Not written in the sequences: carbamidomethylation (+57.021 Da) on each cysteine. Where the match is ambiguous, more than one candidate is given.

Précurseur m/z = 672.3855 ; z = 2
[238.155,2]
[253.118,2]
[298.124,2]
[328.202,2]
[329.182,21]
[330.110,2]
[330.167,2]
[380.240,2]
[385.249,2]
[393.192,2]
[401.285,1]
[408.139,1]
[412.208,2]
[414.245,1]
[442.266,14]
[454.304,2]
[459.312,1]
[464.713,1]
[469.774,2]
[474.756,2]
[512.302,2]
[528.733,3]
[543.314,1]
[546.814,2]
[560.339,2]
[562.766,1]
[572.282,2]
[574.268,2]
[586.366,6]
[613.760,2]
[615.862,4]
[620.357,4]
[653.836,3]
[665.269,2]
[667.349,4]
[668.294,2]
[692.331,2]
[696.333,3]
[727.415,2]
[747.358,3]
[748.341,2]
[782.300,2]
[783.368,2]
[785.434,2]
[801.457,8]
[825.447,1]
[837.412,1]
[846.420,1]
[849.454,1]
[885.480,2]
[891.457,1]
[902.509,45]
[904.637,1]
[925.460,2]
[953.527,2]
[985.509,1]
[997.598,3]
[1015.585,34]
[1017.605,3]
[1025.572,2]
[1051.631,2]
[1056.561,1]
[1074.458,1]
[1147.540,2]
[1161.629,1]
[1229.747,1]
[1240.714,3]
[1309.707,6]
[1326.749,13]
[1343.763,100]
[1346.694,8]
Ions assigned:
m/z 401.285: y3 +ILR
m/z 586.366: y5 +NA
m/z 801.457: y7 +QS
m/z 902.509: y8 +T
m/z 1015.585: y9 +I
m/z 329.182: b2 +NK(+86.04)
m/z 442.266: b3 +I
m/z 543.314: b4 +T
m/z 1056.561: b9
m/z 328.202: y6-H2O^2+
m/z 885.480: y8-NH3
m/z 925.460: b8-H2O
m/z 1343.763: p
Assignment: NK(+86.04)ITQSNAILR, 90%
Mods: hydroxyisobutyrylation on K2; Molecular formula: C57H102N18O19; Theoretical neutral mass: 1342.7569 Da; Mass error: -0.3 ppm; Backbone bonds with an ion: 6 of 10; Source protein: Glutathione S-transferase Mu 5 (Gstm5, P48774); Position in protein: 71-81; Neutral mass: 1342.756 Da; Order not shown by the fragments: N1-K2, Q5-S6, N7-A8, L10-R11

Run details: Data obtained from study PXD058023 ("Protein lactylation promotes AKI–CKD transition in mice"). The sample was sourced from Mus musculus. Sample conditions: material: kidney. Cleavage enzyme: trypsin. Instrument: timsTOF Pro. These are deconvoluted peaks, so an ion of higher charge, the precursor included, can appear at its 1+ m/z.